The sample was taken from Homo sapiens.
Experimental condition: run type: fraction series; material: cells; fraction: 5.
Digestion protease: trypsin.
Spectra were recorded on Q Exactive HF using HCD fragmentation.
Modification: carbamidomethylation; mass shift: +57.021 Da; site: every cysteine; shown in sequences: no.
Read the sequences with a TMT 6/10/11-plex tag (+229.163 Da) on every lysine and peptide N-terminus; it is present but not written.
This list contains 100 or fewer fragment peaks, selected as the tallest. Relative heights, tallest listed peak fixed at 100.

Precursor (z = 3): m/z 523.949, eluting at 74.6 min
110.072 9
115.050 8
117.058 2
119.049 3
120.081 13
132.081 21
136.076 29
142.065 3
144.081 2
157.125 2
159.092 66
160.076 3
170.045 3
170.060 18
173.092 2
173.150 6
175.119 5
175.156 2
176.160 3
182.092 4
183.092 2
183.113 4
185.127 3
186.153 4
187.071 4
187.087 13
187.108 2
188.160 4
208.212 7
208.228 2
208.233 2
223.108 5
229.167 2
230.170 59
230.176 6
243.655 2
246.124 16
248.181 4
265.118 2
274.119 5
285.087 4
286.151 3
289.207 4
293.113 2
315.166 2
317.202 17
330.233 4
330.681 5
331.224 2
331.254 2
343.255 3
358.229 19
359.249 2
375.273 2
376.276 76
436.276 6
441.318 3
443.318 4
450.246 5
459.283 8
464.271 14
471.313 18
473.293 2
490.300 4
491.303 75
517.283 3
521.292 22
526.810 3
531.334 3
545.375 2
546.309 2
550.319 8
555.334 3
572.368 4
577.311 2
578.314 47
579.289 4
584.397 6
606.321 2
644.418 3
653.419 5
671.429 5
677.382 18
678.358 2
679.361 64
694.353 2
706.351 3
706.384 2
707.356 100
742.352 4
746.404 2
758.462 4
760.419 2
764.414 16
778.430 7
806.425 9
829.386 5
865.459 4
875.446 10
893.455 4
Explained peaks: 115.050 -> int GG, 120.081 -> F immonium, 159.092 -> W immonium, 187.071 -> int GE, 187.108 -> int VS, 230.170 -> cleaved tag, 246.124 -> int SW-28, 274.119 -> int SW, 289.207 -> a1, 317.202 -> b1, 330.681 -> y3-17^2+, 359.249 -> y1-17, 376.276 -> y1, 436.276 -> a2, 464.271 -> b2, 473.293 -> y2-18, 491.303 -> y2, 521.292 -> b3, 550.319 -> a4, 578.314 -> b4, 677.382 -> y3, 679.361 -> a5, 707.356 -> b5, 746.404 -> y4-18, 764.414 -> y4, 778.430 -> a6, 806.425 -> b6, 865.459 -> a7, 875.446 -> b7-18, 893.455 -> b7
Top candidate: SFGGEVSWDK
P(correct): 99%
Modified residues: only the fixed ones; Theoretical neutral mass: 1568.8241 Da; Bond coverage: 9 of 9; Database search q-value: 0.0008; Source protein: Pescadillo homolog (PES1, O00541); Location: 349-358; Taxon: Homo sapiens